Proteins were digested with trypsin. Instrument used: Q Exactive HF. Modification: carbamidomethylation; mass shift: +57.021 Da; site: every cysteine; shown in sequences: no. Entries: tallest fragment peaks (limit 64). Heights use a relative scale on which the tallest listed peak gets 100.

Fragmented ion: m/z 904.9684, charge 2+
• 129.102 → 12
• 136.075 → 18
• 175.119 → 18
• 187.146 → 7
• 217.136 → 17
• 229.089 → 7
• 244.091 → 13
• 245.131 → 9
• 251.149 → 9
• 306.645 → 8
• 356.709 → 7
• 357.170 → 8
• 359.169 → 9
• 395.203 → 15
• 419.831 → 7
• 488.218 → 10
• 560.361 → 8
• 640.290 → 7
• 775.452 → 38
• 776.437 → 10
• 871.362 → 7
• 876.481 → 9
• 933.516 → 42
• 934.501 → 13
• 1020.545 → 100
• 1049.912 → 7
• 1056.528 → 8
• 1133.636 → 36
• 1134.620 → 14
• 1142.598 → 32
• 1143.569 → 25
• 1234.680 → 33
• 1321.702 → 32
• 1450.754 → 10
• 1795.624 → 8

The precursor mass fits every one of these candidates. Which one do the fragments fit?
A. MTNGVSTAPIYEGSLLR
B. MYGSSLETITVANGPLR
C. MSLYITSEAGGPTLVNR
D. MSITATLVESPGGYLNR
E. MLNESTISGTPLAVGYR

Answer E: MLNESTISGTPLAVGYR.

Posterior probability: 0.99
What each peak is: 136.075 -> Y immonium, 175.119 -> y1, 217.136 -> a2, 244.091 -> internal NE, 245.131 -> b2, 359.169 -> b3, 395.203 -> y3, 488.218 -> b4, 775.452 -> y7, 876.481 -> y8, 933.516 -> y9, 1020.545 -> y10, 1133.636 -> y11, 1234.680 -> y12, 1321.702 -> y13, 1450.754 -> y14